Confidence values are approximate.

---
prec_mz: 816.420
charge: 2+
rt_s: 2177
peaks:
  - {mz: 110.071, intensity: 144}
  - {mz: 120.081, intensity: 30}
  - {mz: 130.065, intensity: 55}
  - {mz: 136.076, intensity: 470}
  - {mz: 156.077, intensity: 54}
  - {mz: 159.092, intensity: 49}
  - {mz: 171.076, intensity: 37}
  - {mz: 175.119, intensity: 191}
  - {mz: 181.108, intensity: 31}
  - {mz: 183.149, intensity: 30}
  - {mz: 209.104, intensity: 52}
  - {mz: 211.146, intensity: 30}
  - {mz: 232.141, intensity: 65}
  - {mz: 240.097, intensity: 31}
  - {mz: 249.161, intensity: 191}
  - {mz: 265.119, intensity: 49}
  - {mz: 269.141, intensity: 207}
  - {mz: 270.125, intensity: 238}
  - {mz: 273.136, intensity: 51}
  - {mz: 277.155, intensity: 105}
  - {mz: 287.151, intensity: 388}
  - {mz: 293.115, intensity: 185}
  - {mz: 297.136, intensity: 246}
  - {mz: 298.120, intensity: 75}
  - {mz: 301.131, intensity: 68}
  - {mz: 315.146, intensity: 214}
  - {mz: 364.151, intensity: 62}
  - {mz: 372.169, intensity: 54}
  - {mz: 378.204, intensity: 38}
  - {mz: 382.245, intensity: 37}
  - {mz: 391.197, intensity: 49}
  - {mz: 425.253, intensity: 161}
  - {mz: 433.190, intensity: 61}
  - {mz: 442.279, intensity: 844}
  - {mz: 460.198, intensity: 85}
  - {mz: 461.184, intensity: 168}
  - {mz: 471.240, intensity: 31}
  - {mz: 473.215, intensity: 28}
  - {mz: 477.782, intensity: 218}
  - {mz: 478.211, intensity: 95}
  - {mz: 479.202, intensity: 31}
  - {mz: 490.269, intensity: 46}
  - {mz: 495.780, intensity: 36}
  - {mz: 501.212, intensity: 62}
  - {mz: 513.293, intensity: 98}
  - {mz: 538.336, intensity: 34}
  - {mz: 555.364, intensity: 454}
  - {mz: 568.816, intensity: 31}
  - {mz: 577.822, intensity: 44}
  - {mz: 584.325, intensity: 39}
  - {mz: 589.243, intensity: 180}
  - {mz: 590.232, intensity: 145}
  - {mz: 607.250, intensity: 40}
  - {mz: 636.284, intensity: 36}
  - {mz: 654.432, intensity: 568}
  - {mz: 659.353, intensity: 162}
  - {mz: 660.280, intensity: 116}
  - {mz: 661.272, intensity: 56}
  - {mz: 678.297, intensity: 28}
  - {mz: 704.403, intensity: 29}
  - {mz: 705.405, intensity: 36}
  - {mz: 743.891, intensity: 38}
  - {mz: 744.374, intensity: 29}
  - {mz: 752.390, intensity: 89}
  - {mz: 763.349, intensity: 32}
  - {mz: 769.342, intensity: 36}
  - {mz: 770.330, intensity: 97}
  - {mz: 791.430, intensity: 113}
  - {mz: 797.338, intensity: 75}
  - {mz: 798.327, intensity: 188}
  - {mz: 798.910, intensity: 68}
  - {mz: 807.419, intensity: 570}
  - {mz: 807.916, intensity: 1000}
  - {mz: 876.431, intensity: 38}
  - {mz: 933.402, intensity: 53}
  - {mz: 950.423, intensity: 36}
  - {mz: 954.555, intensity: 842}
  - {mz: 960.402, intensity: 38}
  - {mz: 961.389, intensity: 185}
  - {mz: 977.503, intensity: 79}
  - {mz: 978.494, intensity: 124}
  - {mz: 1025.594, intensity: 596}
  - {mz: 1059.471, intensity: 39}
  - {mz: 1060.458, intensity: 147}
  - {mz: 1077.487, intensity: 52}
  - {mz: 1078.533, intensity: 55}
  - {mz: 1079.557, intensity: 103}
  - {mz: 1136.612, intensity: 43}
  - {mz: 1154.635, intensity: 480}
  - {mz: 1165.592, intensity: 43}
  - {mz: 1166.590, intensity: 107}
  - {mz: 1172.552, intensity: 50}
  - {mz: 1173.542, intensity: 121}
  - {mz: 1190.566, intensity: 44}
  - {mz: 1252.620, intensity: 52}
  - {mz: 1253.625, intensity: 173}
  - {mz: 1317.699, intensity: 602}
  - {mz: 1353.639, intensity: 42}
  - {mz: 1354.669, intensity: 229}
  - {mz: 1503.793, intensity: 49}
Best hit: QWYEAHYVLPLGR (very high)
Molecular formula: C78H110N20O19; Monoisotopic mass: 1630.8256 Da; Intensity explained: 78%; Backbone bonds with an ion: 10 of 12; Protein match: Small ribosomal subunit protein eS8 (RpS8, Q8MLY8); Residues: 111-123; Taxon: Drosophila melanogaster; Residues the ladder does not order: H6-Y7, P10-L11
Identified fragments: 807.916 -> parent-NH3++, 442.279 -> y(4), 954.555 -> y(8), 1317.699 -> y(11), 1025.594 -> y(9), 807.419 -> parent-H2O++, 654.432 -> y(6), 1154.635 -> y(10), 136.076 -> imm Y, 555.364 -> y(5), 287.151 -> a(2), 297.136 -> b(2)-H2O, 477.782 -> y(8)++, 315.146 -> b(2), 175.119 -> y(1), 798.327 -> b(6)-NH3, 961.389 -> b(7)-NH3, 293.115 -> YE internal, 589.243 -> b(4)-H2O, 461.184 -> b(3)-NH3, 659.353 -> y(11)++, 425.253 -> y(4)-NH3, 1060.458 -> b(8)-NH3, 590.232 -> b(4)-NH3, 110.071 -> imm H, 1173.542 -> b(9)-NH3, 660.280 -> b(5)-H2O, 478.211 -> b(3), 752.390 -> y(12)++, 460.198 -> b(3)-H2O, 797.338 -> b(6)-H2O, 298.120 -> b(2)-NH3, 301.131 -> HY internal, 232.141 -> y(2), 364.151 -> YEA internal, 501.212 -> YEAH internal, 372.169 -> AHY internal, 1077.487 -> b(8), 209.104 -> AH internal, 273.136 -> HY-CO internal, 1172.552 -> b(9)-H2O, 1503.793 -> y(12), 265.119 -> YE-CO internal, 159.092 -> imm W, 1190.566 -> b(9), 577.822 -> y(10)++, 607.250 -> b(4), 1059.471 -> b(8)-H2O, 960.402 -> b(7)-H2O, 538.336 -> y(5)-NH3, 181.108 -> AH-CO internal, 471.240 -> AHYV internal, 568.816 -> y(10)-H2O++, 211.146 -> LP internal, 183.149 -> LP-CO internal, 678.297 -> b(5)

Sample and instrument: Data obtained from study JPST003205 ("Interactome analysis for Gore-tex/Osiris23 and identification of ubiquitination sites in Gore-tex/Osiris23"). This one is from Drosophila melanogaster. Experimental condition: strain: Schneider 2 (S2) cells; material: cultured cells; medium: Sf-900II serum-free medium. Digestion protease: trypsin.